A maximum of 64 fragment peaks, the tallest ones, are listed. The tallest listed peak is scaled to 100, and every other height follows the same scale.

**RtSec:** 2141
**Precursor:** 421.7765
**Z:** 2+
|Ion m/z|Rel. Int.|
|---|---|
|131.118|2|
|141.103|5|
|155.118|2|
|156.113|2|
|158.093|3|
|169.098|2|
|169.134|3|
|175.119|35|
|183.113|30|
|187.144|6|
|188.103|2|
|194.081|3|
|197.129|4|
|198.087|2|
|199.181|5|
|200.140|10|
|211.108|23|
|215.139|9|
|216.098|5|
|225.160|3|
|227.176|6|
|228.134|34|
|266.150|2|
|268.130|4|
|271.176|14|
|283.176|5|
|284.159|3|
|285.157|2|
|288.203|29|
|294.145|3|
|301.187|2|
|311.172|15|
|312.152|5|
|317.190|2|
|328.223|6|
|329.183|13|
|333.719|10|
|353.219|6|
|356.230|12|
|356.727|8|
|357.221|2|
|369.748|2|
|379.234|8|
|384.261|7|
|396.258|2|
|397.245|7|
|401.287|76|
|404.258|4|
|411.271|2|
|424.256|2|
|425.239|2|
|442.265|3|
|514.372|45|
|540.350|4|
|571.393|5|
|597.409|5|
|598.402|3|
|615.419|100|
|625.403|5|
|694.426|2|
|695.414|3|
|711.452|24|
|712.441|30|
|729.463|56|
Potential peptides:
1. LNTLILR, probability 99%
Modified residues: none
Molecular formula: C38H71N11O10
Calculated mass: 841.5385 Da
Explained intensity: 80%
Observed mass: 841.538 Da
Order taken from the database: none
Annotation:
158.09 y1-17
175.12 y1
187.14 int(TL-28)
188.10 int(NT-28)
197.13 int(TL-18)
198.09 int(NT-18)
199.18 int(LI-28)
200.14 a2
211.11 b2-17
215.14 int(TL)
216.10 int(NT)
227.18 int(LI)
228.13 b2
271.18 y2-17
288.20 y2
301.19 a3
311.17 b3-18
312.15 b3-17
328.22 int(TLI)
329.18 b3
356.23 y6-18^2+
384.26 y3-17
401.29 y3
424.26 b4-18
425.24 b4-17
442.27 b4
514.37 y4
597.41 y5-18
615.42 y5
711.45 y6-18
712.44 y6-17
729.46 y6

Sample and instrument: Conditions of this sample: run type: standard. Ion dissociation was performed by HCD. The sample consists of synthetic peptides.